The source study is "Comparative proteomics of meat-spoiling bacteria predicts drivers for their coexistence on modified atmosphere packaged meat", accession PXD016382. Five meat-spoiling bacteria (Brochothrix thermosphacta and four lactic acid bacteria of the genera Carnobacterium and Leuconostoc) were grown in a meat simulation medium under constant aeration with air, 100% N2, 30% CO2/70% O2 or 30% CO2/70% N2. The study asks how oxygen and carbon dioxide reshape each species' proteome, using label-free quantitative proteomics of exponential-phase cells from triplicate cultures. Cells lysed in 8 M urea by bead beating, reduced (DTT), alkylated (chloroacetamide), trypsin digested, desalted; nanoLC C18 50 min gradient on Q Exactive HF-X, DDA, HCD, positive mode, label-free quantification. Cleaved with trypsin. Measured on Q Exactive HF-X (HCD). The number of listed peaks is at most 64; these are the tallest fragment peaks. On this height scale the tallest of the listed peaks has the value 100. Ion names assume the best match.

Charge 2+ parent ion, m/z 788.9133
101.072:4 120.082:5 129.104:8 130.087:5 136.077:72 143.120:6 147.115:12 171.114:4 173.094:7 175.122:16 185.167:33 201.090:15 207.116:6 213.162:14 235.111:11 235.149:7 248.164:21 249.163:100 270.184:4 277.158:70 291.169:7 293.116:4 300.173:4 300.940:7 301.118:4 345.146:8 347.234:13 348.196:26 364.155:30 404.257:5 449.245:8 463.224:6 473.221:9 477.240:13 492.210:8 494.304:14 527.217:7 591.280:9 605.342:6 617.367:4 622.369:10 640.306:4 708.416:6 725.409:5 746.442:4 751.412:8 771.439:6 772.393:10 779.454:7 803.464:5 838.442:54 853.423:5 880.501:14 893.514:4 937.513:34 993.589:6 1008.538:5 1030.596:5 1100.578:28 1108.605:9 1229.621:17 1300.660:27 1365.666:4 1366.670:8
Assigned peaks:
| m/z | ion |
|---|---|
| 147.115 | y1 |
| 248.164 | y2 |
| 347.234 | y3 |
| 494.304 | y4 |
| 622.369 | y5 |
| 751.412 | y6 |
| 838.442 | y7 |
| 937.513 | y8 |
| 1100.578 | y9 |
| 1229.621 | y10 |
| 1300.660 | y11 |
| 277.158 | b2 |
| 348.196 | b3 |
| 477.240 | b4 |
| 640.306 | b5 |
| 129.104 | y1-H2O |
| 130.087 | y1-NH3 |
| 605.342 | y5-NH3 |
| 249.163 | a2 |
| 449.245 | a4 |
| 173.094 | int AE-CO |
| 201.090 | int AE |
| 207.116 | int YA-CO |
| 235.111 | int YA |
| 293.116 | int EY |
| 345.146 | int SEQ |
| 364.155 | int YAE |
| 463.224 | int AEYV |
| 527.217 | int YAEY |
| 101.072 | Imm-Q |
| 120.082 | Imm-F |
| 136.077 | Imm-Y |
Best candidate: LYAEYVSEQFVTK, 0.90
Mods: none
Calculated mass: 1575.7821 Da
Precursor error: +19.0 ppm
Backbone bonds with an ion: 11 of 12
Precursor neutral mass: 1575.812 Da
Order taken from the database: L1-Y2